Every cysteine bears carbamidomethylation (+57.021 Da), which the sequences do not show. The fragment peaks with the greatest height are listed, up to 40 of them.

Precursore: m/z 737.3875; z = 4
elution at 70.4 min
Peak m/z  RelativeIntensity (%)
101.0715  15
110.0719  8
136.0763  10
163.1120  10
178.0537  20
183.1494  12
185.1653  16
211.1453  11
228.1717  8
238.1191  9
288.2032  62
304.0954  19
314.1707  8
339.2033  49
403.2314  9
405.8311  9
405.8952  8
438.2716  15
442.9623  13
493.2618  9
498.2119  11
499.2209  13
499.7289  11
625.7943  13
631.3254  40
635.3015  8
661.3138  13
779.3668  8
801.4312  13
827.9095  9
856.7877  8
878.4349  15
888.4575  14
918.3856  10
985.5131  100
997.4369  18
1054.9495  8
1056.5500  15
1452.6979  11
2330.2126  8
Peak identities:
m/z 288.2032: y2+
m/z 403.2314: y3+
m/z 631.3254: y5+
m/z 801.4312: y7+
m/z 888.4575: y8+
m/z 985.5131: y9+
m/z 493.2618: y9++
m/z 1056.5500: y10+
m/z 498.2119: b4+
m/z 997.4369: b9+
m/z 499.2209: b9++
m/z 1452.6979: b14+
m/z 625.7943: b12-H2O++
m/z 661.3138: b13-H2O++
m/z 183.1494: int. LP-CO
m/z 211.1453: int. LP
m/z 314.1707: int. VDV
m/z 339.2033: int. PLQ
m/z 438.2716: int. PLQV
m/z 101.0715: Imm-Q
m/z 110.0719: Imm-H
Rank 1: VNHM(+15.99)PSTVDVATALPLQVAPSAVPMDLR picked at isotope +1
Match confidence: 0.90
Mods: oxidation on M4
Elemental formula: C128H213N35O40S2
Theoretical neutral mass: 2944.5150 Da
Intensity explained: 69%
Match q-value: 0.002
Source protein: Histone deacetylase 4 (HDAC4, P56524)
Protein positions: 25-52
Protein's organism: Homo sapiens
Precursor neutral mass: 2945.521 Da (M+1 peak)

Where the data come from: In terms of species, the sample is from Homo sapiens. The study investigates how HDAC4 forms a complex with HDAC1/HDAC2 to deacetylate H2BK120 and support homologous recombination DNA repair, and how HDAC4 degradation contributes to senescence. For interactor discovery, GFP-tagged HDAC4 was pulled down from leiomyosarcoma cell lysates with GFP-Trap beads (V5-Trap beads as control) and the co-purified proteins were identified by LC-MS/MS. Recorded for this sample: strain: SK-LMS-1; material: cell lysate; genotype: HDAC4-GFP expression; treatment: HDAC4-GFP pull-down (GFP-Trap beads); extract: immunoprecipitate, in-gel trypsin digest; method: nano LC-MS/MS, Top20 data-dependent acquisition. The protease here was trypsin. The peptide ions were fragmented by HCD.